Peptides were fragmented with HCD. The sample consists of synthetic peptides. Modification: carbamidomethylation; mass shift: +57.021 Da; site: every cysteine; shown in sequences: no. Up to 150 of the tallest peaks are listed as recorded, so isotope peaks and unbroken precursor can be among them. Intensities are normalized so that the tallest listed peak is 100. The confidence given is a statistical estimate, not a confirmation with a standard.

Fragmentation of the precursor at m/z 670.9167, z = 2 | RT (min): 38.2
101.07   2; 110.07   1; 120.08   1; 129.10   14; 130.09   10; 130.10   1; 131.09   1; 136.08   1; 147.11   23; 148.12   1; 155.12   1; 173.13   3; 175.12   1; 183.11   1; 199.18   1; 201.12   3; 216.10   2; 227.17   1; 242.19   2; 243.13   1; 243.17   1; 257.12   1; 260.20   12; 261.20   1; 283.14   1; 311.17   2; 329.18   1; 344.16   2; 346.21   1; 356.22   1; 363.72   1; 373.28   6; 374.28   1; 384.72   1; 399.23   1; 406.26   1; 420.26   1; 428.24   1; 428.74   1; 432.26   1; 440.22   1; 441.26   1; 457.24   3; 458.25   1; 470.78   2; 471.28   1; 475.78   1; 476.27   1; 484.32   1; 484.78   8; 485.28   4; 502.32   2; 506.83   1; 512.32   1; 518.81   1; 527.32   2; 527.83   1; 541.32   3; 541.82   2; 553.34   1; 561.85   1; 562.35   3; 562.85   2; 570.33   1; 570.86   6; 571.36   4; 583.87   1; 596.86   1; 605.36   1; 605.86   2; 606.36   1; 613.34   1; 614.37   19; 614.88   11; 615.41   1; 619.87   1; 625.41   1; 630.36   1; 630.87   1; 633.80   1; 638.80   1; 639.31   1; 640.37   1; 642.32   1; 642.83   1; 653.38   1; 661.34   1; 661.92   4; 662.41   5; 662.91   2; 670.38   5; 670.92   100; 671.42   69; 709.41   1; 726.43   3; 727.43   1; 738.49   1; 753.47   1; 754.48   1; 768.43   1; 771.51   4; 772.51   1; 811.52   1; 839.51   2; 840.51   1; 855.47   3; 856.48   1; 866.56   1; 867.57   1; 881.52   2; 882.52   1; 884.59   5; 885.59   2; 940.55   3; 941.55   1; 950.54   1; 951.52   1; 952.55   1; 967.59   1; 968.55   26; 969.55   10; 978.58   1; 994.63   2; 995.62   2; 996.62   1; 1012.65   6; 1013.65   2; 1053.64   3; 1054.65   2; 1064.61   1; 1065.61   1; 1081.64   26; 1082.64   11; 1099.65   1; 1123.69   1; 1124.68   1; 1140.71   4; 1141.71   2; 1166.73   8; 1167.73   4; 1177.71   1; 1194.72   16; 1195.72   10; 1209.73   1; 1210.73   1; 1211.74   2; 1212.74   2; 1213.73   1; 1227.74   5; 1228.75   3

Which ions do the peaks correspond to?
147.11: y1
260.20: y2
373.28: y3
502.32: y4
615.41: y5
771.51: y6
884.59: y7
1012.65: y8
506.83: y8(2+)
1140.71: y9
570.86: y9(2+)
1227.74: y10
614.37: y10(2+)
201.12: b2
329.18: b3
457.24: b4
570.33: b5
726.43: b6
363.72: b6(2+)
839.51: b7
420.26: b7(2+)
968.55: b8
484.78: b8(2+)
1081.64: b9
541.32: b9(2+)
1194.72: b10
129.10: y1-H2O
130.09: y1-NH3
242.19: y2-H2O
243.17: y2-NH3
484.32: y4-H2O
867.57: y7-NH3
995.62: y8-NH3
1123.69: y9-NH3
561.85: y9-H2O(2+)
562.35: y9-NH3(2+)
1209.73: y10-H2O
1210.73: y10-NH3
605.36: y10-H2O(2+)
605.86: y10-NH3(2+)
183.11: b2-H2O
311.17: b3-H2O
440.22: b4-NH3
950.54: b8-H2O
951.52: b8-NH3
475.78: b8-H2O(2+)
1064.61: b9-NH3
173.13: a2
811.52: a7
940.55: a8
1053.64: a9
1166.73: a10
661.92: precursor-H2O(2+)
670.92: precursor(2+)
199.18: internal LL-CO
216.10: internal SQ
227.17: internal LL
243.13: internal LE
257.12: internal QQ
344.16: internal SQQ
356.22: internal LEL
399.23: internal RLE
512.32: internal IRLE
101.07: immonium Q
130.10: y1-H2O isotope
131.09: y1-NH3 isotope
148.12: y1 isotope
261.20: y2 isotope
374.28: y3 isotope
458.25: b4 isotope
485.28: b8(2+) isotope
541.82: b9(2+) isotope
562.85: y9-NH3(2+) isotope
571.36: y9(2+) isotope
614.88: y10(2+) isotope
662.41: precursor-H2O(2+) isotope
671.42: precursor(2+) isotope
727.43: b6 isotope
772.51: y6 isotope
840.51: b7 isotope
885.59: y7 isotope
941.55: a8 isotope
969.55: b8 isotope
996.62: y8-NH3 isotope
1013.65: y8 isotope
1054.65: a9 isotope
1065.61: b9-NH3 isotope
1082.64: b9 isotope
1141.71: y9 isotope
1167.73: a10 isotope
1195.72: b10 isotope
1211.74: y10-NH3 isotope
1228.75: y10 isotope

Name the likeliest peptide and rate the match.
1. ISQQIRLELLK: confident

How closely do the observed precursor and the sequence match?
The calculated m/z is 670.9166, so the error is +0.1 ppm.

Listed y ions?
y1, y2, y3, y4, y5, y6, y7, y8, y9 and y10.

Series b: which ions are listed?
b2, b3, b4, b5, b6, b7, b8, b9 and b10.